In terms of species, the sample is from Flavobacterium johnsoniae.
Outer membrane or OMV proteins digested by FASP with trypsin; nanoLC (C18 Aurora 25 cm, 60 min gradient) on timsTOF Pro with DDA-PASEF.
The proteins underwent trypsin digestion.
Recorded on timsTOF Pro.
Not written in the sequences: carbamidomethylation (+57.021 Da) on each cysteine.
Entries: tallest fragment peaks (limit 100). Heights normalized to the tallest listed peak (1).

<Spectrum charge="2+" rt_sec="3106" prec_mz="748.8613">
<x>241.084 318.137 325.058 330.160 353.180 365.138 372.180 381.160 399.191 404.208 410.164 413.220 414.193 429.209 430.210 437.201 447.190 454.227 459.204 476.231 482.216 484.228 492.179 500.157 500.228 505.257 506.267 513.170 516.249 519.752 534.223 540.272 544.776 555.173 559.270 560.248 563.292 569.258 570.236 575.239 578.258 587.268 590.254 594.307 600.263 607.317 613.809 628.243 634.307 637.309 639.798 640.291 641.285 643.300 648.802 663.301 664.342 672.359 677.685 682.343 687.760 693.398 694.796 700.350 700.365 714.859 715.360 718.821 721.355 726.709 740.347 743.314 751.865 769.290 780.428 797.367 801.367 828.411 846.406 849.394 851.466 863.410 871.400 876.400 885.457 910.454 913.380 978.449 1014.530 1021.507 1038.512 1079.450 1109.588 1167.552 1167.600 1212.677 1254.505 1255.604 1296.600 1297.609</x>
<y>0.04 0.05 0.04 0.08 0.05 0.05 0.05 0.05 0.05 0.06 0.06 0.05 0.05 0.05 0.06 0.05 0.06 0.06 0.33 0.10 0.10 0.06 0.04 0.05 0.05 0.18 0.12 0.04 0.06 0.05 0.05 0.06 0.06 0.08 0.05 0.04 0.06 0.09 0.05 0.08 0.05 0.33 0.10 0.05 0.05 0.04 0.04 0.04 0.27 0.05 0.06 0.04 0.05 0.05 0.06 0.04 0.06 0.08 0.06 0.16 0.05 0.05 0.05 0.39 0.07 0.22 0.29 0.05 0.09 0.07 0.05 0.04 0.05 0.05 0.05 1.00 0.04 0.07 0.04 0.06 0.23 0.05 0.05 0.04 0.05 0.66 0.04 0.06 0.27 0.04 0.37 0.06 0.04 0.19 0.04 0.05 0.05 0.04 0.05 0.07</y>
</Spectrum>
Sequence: SLEEQIYETAGEK
Posterior probability: 99%
Molecular formula: C64H101N15O26
Theoretical neutral mass: 1495.7042 Da
Bonds covered: 8 of 12
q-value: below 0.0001
Protein: DNA polymerase I (polA, A5FJH6)
Ions assigned:
* 404.208 = y4
* 505.257 = y5
* 634.307 = y6
* 797.367 = y7
* 399.191 = y7++
* 910.454 = y8
* 1038.512 = y9
* 519.752 = y9++
* 1167.552 = y10
* 1296.600 = y11
* 648.802 = y11++
* 330.160 = b3
* 459.204 = b4
* 587.268 = b5
* 700.350 = b6
* 863.410 = b7
* 639.798 = y11-H2O++
* 640.291 = y11-NH3++
* 569.258 = b5-H2O
* 570.236 = b5-NH3
* 682.343 = b6-H2O
* 559.270 = a5
* 672.359 = a6
* 740.347 = parent-NH3++
* 1297.609 = y11 isotope